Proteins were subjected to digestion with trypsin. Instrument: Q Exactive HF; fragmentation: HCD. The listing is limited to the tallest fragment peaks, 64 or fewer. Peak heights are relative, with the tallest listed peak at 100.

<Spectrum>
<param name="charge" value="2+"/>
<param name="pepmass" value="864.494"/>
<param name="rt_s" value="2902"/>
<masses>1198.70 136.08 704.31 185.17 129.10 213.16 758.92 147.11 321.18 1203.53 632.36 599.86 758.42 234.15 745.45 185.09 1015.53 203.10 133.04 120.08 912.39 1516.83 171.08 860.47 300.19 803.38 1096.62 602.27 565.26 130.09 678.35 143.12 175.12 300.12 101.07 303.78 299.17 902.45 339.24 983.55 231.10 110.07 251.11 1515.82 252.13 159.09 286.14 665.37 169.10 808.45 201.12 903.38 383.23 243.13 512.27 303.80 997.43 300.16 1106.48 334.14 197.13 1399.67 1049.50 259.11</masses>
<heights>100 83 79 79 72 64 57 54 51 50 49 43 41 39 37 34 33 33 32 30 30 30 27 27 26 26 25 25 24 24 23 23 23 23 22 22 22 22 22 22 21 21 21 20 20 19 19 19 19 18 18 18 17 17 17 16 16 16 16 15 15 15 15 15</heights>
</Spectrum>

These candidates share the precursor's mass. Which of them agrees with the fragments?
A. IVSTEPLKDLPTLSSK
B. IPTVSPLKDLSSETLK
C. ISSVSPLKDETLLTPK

Candidate A: IVSTEPLKDLPTLSSK. Ion matches (b and y): 14 for A, 1 for B and 2 for C.

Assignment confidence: secure
Identified fragments: y1 +K (147.11), y2 +S (234.15), y3 +S (321.18), y6 +PTL (632.36), y7 +L (745.45), y8 +D (860.47), y11 +PLK (1198.70), y11(2+) (599.86), y14 +STE (1515.82), y14(2+) (758.42), b2 +IV (213.16), b3 +S (300.19), b9 (983.55), b10 +L (1096.62), y1-H2O (129.10), y1-NH3 (130.09), b4-H2O (383.23), b5-H2O (512.27), a2 (185.17), int(PLK) (339.24), y14(2+) iso1 (758.92), y14 iso1 (1516.83)